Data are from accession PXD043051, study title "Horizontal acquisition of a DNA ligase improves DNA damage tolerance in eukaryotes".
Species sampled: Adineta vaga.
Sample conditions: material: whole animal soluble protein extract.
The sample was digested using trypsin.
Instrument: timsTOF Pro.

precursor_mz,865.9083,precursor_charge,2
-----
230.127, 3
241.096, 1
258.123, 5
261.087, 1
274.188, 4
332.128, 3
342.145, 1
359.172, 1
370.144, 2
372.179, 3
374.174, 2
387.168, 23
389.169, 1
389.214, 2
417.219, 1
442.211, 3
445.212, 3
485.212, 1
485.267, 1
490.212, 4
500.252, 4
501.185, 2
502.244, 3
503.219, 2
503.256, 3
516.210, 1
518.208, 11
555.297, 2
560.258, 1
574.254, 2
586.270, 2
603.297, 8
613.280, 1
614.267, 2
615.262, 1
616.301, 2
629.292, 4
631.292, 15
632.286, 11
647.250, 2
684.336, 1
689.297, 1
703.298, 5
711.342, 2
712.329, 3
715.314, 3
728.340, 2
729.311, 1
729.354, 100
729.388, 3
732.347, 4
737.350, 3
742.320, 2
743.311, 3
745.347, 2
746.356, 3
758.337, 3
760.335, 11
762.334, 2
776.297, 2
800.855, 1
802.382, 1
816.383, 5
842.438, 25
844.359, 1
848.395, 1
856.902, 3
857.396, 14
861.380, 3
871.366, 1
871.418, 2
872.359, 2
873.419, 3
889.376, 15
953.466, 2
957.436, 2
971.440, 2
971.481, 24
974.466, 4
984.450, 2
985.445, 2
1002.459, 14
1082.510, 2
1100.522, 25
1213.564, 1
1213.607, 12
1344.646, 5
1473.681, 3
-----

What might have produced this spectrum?
WAEMLEELPENDVR (very strong, 99%)

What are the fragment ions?
a2 at 230.13; b2 at 258.12; y2 at 274.19; internal AEM at 332.13; a3 at 359.17; internal LEE at 372.18; internal EML at 374.17; b3 at 387.17; y3 at 389.21; internal AEML at 445.21; a4 at 490.21; internal EMLE at 503.22; y4 at 503.26; b4 at 518.21; a5 at 603.30; b5-H2O at 613.28; b5 at 631.29; y6-H2O at 711.34; y6-NH3 at 712.33; y12-H2O++ at 728.34; y6 at 729.35; y12++ at 737.35; b6-H2O at 742.32; b6 at 760.34; y7 at 842.44; prec-H2O++ at 856.90; prec-NH3++ at 857.40; a7 at 861.38; b7-H2O at 871.37; b7 at 889.38; y8-H2O at 953.47; y8 at 971.48; a8 at 974.47; b8-H2O at 984.45; b8 at 1002.46; y9-H2O at 1082.51; y9 at 1100.52; y10 at 1213.61; y11 at 1344.65; y12 at 1473.68